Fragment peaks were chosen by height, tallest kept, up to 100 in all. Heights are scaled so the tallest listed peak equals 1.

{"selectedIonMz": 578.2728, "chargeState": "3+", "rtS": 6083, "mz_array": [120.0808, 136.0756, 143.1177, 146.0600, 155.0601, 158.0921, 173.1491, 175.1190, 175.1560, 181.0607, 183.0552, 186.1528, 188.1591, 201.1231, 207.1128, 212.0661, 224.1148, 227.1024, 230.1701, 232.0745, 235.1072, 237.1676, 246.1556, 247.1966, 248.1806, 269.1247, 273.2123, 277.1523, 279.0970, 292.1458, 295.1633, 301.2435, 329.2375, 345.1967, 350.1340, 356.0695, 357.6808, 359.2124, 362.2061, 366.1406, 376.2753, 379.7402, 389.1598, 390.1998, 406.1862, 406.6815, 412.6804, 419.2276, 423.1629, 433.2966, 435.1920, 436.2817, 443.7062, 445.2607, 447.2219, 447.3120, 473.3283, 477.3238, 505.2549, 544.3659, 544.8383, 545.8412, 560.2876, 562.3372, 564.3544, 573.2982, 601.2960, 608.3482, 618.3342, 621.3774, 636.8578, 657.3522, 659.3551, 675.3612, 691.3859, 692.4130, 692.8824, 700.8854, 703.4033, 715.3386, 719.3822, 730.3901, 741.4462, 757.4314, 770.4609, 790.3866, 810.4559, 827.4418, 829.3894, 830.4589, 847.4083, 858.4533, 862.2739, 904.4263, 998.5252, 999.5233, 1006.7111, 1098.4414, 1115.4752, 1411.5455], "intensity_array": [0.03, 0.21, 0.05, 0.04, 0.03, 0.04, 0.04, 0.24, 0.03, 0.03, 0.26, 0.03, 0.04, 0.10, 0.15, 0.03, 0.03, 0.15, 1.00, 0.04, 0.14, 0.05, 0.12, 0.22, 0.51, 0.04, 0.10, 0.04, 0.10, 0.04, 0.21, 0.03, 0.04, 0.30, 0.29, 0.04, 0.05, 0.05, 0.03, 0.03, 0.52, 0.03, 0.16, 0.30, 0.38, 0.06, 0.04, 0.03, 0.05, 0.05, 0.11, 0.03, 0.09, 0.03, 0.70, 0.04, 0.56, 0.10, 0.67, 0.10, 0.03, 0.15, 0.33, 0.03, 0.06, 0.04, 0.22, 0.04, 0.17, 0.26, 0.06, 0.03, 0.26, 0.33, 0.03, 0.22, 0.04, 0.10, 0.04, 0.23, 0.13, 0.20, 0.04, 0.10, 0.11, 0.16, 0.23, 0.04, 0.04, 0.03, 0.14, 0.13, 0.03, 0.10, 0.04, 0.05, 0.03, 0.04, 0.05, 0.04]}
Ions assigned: 158.09 y1-NH3, 175.12 y1, 230.17 cleaved tag, 246.16 y2, 269.12 int PGN, 362.21 a1, 389.16 y3-NH3, 390.20 b1, 406.19 y3, 419.23 a2, 447.22 b2, 505.25 y4, 573.30 a4, 601.30 b4, 618.33 y5, 675.36 y6, 715.34 b5, 790.39 y7, 829.39 b6, 847.41 y8, 904.43 y9, 1098.44 b10-NH3, 1115.48 b10
Interpretation: [TMT6plex]-C[Carbamidomethyl]GPGNNGGDGLVC[Carbamidomethyl]AR (confidence 0.99)
Chemical formula: C65[13C]4H114N23[15N]O24S2; Calculated mass: 1731.7984 Da; Share of listed intensity explained: 39%; Protein match: NAD(P)H-hydrate epimerase (NAXE, Q8NCW5); Position in protein: 115-129; Protein's organism: Homo sapiens; Peptide ends: one end was not made by the enzyme; Order not fixed by the main ion series: P3-G4

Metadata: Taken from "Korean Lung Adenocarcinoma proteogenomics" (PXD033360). Origin (species): Homo sapiens. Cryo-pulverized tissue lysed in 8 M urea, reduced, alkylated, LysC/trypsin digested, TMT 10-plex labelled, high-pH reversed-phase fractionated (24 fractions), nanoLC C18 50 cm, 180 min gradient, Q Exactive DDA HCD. Sample details: material: lung tissue; clinical group: never-smoker lung adenocarcinoma without EGFR or ALK alteration; extract: tryptic peptides, high-pH reversed-phase fraction, global proteome; fraction: 22. Protease: trypsin. Instrument: Q Exactive, HCD.